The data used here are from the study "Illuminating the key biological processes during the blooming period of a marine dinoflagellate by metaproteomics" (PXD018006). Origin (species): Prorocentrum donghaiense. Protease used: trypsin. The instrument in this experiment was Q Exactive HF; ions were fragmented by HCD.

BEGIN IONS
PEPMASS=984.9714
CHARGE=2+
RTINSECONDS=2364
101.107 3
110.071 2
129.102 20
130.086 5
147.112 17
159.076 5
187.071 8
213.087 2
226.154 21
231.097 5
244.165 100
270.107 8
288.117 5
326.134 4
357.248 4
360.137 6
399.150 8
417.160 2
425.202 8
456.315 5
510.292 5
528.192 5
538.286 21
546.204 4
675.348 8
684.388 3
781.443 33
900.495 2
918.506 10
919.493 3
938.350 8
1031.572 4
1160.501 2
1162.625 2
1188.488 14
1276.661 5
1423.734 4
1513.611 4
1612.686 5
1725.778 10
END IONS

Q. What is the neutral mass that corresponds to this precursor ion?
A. That works out to 1967.928 Da: (m/z − 1.00728) × 2.

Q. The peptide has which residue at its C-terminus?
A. Residue: lysine (K).

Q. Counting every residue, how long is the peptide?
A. Its length is 17 residues.

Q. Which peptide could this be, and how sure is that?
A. DATEEFNMIHPP[+15.9949]DVIPK
Match probability: 95%
Next best: DATEEFNMIHP[+15.9949]PDVIPK [5%]
The fragments leave the site open.

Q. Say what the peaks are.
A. 101.107 = imm(K) | 110.071 = imm(H) | 129.102 = y1-H2O | 130.086 = y1-NH3 | 147.112 = y1 | 159.076 = a2 | 187.071 = b2 | 213.087 = internal TE-H2O | 226.154 = y2-H2O | 231.097 = internal TE | 244.165 = y2 | 270.107 = b3-H2O | 288.117 = b3 | 326.134 = internal PP[+15.9949]D | 357.248 = y3 | 360.137 = internal TEE | 399.150 = b4-H2O | 417.160 = b4 | 425.202 = internal PP[+15.9949]DV | 456.315 = y4 | 528.192 = b5-H2O | 538.286 = internal PP[+15.9949]DVI | 546.204 = b5 | 684.388 = y6 | 781.443 = y7 | 900.495 = y8-H2O | 918.506 = y8 | 938.350 = b8 | 1031.572 = y9 | 1160.501 = a10 | 1162.625 = y10 | 1188.488 = b10 | 1276.661 = y11 | 1423.734 = y12 | 1513.611 = b13 | 1612.686 = b14 | 1725.778 = b15

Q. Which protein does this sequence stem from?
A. Cytochrome b5 heme-binding domain-containing protein (PCOR1329_LOCUS41652, A0ABN9TSN8, Prorocentrum cordatum), residues 978 to 994; it is shared, with other genes numbering 10.